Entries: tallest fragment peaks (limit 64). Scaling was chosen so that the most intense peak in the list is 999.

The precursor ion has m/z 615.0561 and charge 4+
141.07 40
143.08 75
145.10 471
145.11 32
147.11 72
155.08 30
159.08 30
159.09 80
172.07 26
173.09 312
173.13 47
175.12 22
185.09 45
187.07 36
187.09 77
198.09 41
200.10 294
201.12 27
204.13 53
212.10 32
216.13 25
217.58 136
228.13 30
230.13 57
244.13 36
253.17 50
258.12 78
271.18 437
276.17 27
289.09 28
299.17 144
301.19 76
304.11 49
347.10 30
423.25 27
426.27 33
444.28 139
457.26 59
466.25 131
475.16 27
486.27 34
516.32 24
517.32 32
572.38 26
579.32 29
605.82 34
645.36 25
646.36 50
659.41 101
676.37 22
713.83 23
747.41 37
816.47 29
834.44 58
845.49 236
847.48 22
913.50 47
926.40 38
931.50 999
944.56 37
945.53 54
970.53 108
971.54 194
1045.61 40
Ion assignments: y1 +K at 147.11; y4 +PTV at 444.28; y5 +K at 572.38; y6 +S at 659.41; y7 +W at 845.49; y7 2+ at 423.25; y8 +V at 944.56; y9 +T at 1045.61; b2 +TA at 173.09; b3 +A at 244.13; y4-H2O at 426.27; b2-H2O at 155.08; a2 at 145.10; a3 at 216.13; int(GAV) at 228.13; int(C(+57.02)GA) at 289.09; int(AVQ) at 299.17; int(ADC(+57.02)) at 347.10; immonium W at 159.09
Assignment: TAADC(+57.02)GAVQHC(+57.02)LQTVWSKPTVK (confidence 0.90)
Modifications: carbamidomethylation on C5 and carbamidomethylation on C11 | Molecular formula: C105H169N31O33S2 | Calculated monoisotopic mass: 2456.1940 Da | Error: +0.5 ppm | Bonds covered: 9 of 21 | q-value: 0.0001 | Residues whose order the peaks leave open: T1-A2, D4-Q13, P19-V21

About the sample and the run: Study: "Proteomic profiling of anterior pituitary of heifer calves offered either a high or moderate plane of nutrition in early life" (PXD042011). Species sampled: Bos taurus. Sample details: material: anterior pituitary; treatment: high plane of nutrition; time: 21 weeks of age. The proteins were cleaved with trypsin. Setup: Q Exactive HF, HCD.